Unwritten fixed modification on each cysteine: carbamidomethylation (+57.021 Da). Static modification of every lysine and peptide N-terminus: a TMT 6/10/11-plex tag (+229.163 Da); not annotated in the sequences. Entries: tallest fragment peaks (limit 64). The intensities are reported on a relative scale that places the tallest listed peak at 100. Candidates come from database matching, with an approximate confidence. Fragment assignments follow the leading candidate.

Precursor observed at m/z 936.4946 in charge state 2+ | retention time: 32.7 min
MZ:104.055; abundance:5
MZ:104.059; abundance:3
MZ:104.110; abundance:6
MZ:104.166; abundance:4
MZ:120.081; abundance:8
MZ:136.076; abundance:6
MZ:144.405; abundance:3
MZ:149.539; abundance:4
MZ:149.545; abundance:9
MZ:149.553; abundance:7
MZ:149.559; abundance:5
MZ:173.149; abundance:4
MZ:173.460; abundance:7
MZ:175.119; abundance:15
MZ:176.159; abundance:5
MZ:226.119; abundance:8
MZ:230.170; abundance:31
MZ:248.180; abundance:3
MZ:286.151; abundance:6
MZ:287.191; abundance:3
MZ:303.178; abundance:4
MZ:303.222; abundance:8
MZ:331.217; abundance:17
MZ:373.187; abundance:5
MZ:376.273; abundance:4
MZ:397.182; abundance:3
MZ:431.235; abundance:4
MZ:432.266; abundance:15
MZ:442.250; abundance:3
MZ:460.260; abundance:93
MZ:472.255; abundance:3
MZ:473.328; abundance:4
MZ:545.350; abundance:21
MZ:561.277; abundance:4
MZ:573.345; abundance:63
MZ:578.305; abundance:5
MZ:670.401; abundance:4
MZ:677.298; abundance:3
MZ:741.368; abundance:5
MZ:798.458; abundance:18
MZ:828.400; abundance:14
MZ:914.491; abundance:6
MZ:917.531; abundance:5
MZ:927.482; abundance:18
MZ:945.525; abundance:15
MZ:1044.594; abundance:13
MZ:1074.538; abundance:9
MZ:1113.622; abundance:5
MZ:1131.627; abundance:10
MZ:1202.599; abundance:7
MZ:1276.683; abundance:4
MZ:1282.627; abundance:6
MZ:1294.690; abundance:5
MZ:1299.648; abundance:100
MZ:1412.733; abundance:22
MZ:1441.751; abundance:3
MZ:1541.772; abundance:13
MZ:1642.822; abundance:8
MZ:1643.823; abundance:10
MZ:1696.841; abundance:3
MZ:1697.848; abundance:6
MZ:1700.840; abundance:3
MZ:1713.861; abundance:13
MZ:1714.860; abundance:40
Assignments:
* 1299.648 = y10
* 460.260 = b2
* 573.345 = b3
* 230.170 = cleaved tag
* 1412.733 = y11
* 545.350 = a3
* 798.458 = b5
* 331.217 = b1
* 945.525 = b6
* 175.119 = y1
* 432.266 = a2
* 828.400 = y6
* 1044.594 = b7
* 1541.772 = y12
* 1131.627 = b8
* 1074.538 = y8
* 303.222 = a1
* 226.119 = internal PQ
* 120.081 = imm. F
* 1202.599 = y9
* 286.151 = y2-NH3
* 1282.627 = y10-NH3
* 136.076 = imm. Y
* 578.305 = y4
* 741.368 = y5
* 1294.690 = b9
* 373.187 = internal PQF
* 917.531 = a6
* 1113.622 = b8-H2O
* 303.178 = y2
* 670.401 = b4
* 1276.683 = b9-H2O
* 431.235 = y3
* 561.277 = y4-NH3
* 442.250 = b2-H2O
* 1441.751 = b10
* 472.255 = internal PQFV
Peptide candidates:
1) TELPQFVSYFQQR [0.99]
Mods: only the fixed ones
Elemental formula: C84[13C]4H131N20[15N]O24
Intensity explained: 75%
From protein: Tubulin--tyrosine ligase-like protein 12 (TTLL12, Q14166)
Observed mass: 1870.975 Da
Order not shown by the fragments: none

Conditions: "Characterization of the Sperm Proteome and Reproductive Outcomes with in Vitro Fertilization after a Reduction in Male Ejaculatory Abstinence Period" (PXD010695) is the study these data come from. Sample source (organism): Homo sapiens. Experimental condition: material: sperm from semen; clinical group: normal. Digested with trypsin. Data were collected with HCD fragmentation on Orbitrap Fusion.